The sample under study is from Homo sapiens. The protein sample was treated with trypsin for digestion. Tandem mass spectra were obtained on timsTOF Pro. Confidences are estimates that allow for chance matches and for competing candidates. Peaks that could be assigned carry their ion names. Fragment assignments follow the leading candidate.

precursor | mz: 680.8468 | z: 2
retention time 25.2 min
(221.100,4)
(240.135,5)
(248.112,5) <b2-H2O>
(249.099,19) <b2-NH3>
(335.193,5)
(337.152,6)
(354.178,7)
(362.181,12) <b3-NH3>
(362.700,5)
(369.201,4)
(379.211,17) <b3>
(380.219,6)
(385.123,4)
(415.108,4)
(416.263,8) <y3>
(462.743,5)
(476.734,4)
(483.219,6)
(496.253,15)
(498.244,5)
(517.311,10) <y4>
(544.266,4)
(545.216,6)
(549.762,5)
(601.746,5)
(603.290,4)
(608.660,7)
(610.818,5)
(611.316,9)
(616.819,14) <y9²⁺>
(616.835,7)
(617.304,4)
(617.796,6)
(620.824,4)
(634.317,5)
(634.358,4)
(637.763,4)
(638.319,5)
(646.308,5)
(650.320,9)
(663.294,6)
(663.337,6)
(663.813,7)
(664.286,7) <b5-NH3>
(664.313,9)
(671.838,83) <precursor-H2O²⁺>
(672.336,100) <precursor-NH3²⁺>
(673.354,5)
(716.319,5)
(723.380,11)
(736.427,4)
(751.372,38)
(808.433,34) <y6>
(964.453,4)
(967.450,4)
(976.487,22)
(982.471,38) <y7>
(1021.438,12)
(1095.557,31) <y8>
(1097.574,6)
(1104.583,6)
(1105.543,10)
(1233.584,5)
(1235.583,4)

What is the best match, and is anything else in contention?
QHLC[Propionamide]QYTQLR
Est. probability: 99%

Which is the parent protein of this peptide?
Growth arrest-specific protein 7 (GAS7, O60861), residues 421 to 430.

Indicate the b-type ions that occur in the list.
b3.

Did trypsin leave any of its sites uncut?
No, none.